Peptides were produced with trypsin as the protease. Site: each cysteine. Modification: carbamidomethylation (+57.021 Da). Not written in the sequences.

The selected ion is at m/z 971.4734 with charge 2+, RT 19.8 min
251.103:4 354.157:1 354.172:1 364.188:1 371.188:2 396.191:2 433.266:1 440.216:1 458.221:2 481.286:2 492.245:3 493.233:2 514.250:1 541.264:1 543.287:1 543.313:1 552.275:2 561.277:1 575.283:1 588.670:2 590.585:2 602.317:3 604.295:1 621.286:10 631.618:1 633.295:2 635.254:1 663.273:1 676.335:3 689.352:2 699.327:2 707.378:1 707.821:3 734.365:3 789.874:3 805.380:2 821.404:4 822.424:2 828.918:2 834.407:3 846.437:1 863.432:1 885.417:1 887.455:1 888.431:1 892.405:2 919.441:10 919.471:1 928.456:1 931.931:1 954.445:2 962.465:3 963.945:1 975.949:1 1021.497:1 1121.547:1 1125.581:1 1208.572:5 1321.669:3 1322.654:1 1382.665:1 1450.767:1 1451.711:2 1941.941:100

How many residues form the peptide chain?
It has 17 residues.

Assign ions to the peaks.
- y5, 676.335
- y8, 919.441
- y10, 1121.547
- y10^2, 561.277
- y11, 1208.572
- y12, 1321.669
- y14^2, 789.874
- y15^2, 846.437
- b2, 251.103
- b3, 364.188
- b4, 492.245
- b5, 621.286
- b6, 734.365
- b7, 821.404
- y4-H2O, 543.287
- y10-H2O^2, 552.275
- precursor-H2O^2, 962.465
- precursor, 1941.941

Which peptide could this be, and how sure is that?
SYIQELSTTGVSDEERK, probability 0.99

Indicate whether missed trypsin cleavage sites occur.
1 (after R16).

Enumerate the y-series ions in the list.
y5, y8, y10, y11, y12, y14 and y15.

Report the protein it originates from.
Selenoprotein O (LOC104247416, A0A1U7YIG4, Nicotiana sylvestris), residues 537 to 553.